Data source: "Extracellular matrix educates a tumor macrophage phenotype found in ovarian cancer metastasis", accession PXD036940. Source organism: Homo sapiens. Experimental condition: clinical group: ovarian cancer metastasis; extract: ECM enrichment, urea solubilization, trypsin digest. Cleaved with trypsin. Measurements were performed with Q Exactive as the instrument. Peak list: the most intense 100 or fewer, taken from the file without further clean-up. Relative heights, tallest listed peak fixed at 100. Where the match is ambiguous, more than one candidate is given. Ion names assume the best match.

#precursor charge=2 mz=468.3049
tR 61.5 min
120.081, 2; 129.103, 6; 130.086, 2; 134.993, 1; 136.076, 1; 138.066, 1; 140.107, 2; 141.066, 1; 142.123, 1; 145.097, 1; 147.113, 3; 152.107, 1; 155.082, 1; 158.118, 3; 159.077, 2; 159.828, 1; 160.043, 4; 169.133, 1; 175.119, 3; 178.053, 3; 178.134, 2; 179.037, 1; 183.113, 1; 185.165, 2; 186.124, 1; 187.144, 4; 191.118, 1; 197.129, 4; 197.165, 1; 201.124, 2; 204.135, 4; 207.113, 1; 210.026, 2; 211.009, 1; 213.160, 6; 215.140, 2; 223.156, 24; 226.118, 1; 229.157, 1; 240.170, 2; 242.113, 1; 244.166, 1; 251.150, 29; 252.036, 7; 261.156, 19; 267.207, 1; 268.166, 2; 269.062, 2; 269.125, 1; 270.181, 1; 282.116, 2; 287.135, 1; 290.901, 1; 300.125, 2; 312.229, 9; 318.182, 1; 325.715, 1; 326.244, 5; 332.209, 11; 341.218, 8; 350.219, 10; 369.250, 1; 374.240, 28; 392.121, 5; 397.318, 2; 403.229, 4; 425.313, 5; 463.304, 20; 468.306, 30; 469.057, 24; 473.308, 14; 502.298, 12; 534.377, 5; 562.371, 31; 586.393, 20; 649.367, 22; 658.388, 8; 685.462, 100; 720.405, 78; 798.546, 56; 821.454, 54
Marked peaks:
129.10 → y1-18
130.09 → y1-17
147.11 → y1
185.17 → int. LV-28
186.12 → y2-18
204.14 → y2
213.16 → int. LV
223.16 → a2
251.15 → b2
261.16 → y3
270.18 → int. VLG
312.23 → int. VLV
326.24 → int. LVL
332.21 → b3-18
350.22 → b3
374.24 → y4
425.31 → int. LVLV
463.30 → b4
468.31 → p^2
473.31 → y5
534.38 → a5
562.37 → b5
586.39 → y6
685.46 → y7
798.55 → y8
Putative peptide: HLVLVLGGK
Confidence: high, 99%
Other possibilities: none close
Chemical formula: C44H78N12O10 | Calculated mass: 934.5964 Da | Mass error: -1.2 ppm | Backbone bonds with an ion: 8 of 8 | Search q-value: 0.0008 | Species: Homo sapiens | Residues the ladder does not order: none